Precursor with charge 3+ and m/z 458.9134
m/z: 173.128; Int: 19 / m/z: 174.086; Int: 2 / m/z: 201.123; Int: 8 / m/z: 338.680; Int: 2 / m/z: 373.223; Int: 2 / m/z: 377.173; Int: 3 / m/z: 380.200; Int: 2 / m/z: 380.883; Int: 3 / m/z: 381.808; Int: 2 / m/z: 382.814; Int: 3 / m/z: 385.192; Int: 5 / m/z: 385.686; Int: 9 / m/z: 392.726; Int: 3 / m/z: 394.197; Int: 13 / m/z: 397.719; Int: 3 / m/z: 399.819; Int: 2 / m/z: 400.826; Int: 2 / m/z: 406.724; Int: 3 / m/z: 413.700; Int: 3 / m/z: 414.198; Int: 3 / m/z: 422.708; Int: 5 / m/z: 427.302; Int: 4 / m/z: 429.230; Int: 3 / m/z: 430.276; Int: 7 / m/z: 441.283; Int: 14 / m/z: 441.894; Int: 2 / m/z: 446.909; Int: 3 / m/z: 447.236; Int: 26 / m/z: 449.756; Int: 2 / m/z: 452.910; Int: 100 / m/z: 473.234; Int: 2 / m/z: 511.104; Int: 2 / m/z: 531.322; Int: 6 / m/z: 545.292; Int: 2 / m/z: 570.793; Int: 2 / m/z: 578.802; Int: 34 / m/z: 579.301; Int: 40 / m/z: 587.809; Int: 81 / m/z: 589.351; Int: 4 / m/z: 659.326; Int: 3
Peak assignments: 430.276 y4 | 531.322 y5 +T | 587.809 y11++ | 201.123 b2 +SL | 545.292 b5 +GRM | 659.326 b6 +N | 394.197 b7++ +Q | 422.708 b8++ +G | 473.234 b9++ +T | 406.724 y8-H2O++ | 578.802 y11-H2O++ | 579.301 y11-NH3++ | 385.192 b7-H2O++ | 385.686 b7-NH3++ | 413.700 b8-H2O++ | 414.198 b8-NH3++ | 173.128 a2 | 452.910 p-H2O+++
Peptide call: SLGRMNQGTARLA
Match confidence: near certain
Not ruled out: none found
Monoisotopic mass: 1373.7198 Da | Precursor error: -1.0 ppm | Share of listed intensity explained: 79% | Cleavages seen: 6 of 12 | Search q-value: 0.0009 | Source protein: Matrin-3 (MATR3, P43243) | Residues: 41-53 | Species: Homo sapiens | Measured neutral mass: 1373.718 Da | Order not fixed by the main ion series: S1-L2, G3-M5, A10-A13

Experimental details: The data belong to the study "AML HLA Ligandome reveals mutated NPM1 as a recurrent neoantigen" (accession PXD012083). The sample was sourced from Homo sapiens. The sample: material: peripheral blood mononuclear cells; clinical group: acute myeloid leukemia; extract: HLA-bound peptides (immunoprecipitation). A protease was not used on the sample before the peptides were measured. The experiment used CID for fragmentation.